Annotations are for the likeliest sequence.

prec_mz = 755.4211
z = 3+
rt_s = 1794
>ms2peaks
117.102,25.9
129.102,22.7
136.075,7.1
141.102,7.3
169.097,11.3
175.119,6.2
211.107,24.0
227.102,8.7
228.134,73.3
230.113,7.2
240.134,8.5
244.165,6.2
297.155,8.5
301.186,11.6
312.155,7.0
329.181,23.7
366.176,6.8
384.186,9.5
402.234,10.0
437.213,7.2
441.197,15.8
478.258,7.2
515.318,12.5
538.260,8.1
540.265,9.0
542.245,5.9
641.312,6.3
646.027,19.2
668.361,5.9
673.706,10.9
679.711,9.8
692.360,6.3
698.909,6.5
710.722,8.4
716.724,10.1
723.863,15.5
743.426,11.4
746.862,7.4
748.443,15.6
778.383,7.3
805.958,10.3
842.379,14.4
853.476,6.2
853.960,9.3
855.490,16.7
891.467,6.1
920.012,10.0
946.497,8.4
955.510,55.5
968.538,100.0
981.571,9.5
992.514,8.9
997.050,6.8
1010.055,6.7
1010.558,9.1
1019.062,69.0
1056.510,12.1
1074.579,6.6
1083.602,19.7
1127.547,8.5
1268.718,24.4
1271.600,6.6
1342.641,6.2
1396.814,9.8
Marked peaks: 129.102 (y1-H2O), 211.107 (b2-NH3), 227.102 (internal PE), 228.134 (b2), 230.113 (internal QT), 244.165 (y2), 301.186 (y3), 312.155 (b3-NH3), 329.181 (b3), 402.234 (y4), 441.197 (internal PEVD), 478.258 (y9²⁺), 515.318 (y5), 540.265 (internal PEVDV), 646.027 (y18³⁺), 668.361 (internal PEVDVK), 679.711 (y19³⁺), 698.909 (y13²⁺), 743.426 (y7), 748.443 (y14²⁺), 805.958 (y15²⁺), 855.490 (y16²⁺), 920.012 (y17²⁺), 955.510 (y9), 968.538 (y18²⁺), 1010.055 (y19-H2O²⁺), 1010.558 (y19-NH3²⁺), 1019.062 (y19²⁺), 1074.579 (y20-NH3²⁺), 1083.602 (y10), 1268.718 (y12), 1396.814 (y13)
Suggested sequence: VQTPEVDVKGKKPDIDITGPK
Probability: 99%
Modifications: none; Formula: C100H170N26O33; Calculated monoisotopic mass: 2263.2424 Da; Mass error: -0.4 ppm; Bonds covered: 15 of 20; From protein: Neuroblast differentiation-associated protein AHNAK (AHNAK, Q09666); Position in protein: 3364-3384; Organism: Homo sapiens; Measured neutral mass: 2263.241 Da; Order not fixed by the main ion series: V1-Q2, G10-K11, P13-D14, I15-D16, P20-K21

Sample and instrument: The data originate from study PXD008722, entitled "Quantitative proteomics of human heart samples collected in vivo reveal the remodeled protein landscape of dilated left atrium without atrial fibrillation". Sample from Homo sapiens. Sample details: material: right atrium biopsy; clinical group: mitral valve regurgitation; fraction: 11. Protein digestion was performed with trypsin. Acquisition details: instrument Q Exactive, fragmentation HCD.